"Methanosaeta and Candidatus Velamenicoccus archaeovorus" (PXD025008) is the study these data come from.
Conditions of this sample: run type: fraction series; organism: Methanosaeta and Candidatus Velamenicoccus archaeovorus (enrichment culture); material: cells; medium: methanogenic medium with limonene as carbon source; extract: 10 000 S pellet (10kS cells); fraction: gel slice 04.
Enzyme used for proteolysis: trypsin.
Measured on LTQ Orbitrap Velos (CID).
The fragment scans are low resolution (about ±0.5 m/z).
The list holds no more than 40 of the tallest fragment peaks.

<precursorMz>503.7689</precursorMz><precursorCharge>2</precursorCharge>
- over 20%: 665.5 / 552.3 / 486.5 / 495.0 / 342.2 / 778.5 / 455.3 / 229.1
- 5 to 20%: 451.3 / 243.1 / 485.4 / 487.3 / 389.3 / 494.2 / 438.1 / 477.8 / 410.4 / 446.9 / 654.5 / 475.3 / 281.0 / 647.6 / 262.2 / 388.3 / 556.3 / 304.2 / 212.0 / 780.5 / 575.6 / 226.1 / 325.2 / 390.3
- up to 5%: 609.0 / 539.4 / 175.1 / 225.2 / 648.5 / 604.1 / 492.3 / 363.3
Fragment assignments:
* 175.1 = y1
* 304.2 = y2
* 451.3 = y3
* 552.3 = y4
* 665.5 = y5
* 778.5 = y6
* 446.9 = y7++
* 229.1 = b2
* 342.2 = b3
* 455.3 = b4
* 556.3 = b5
* 212.0 = b2-NH3
* 325.2 = b3-NH3
* 539.4 = b5-NH3
* 495.0 = p-H2O++
Ranked matches:
1. NNLLTFER, 0.99
Modifications: none; Molecular formula: C44H71N13O14; Calculated monoisotopic mass: 1005.5243 Da; Error: -1.1 ppm; Stretches of unproven order: none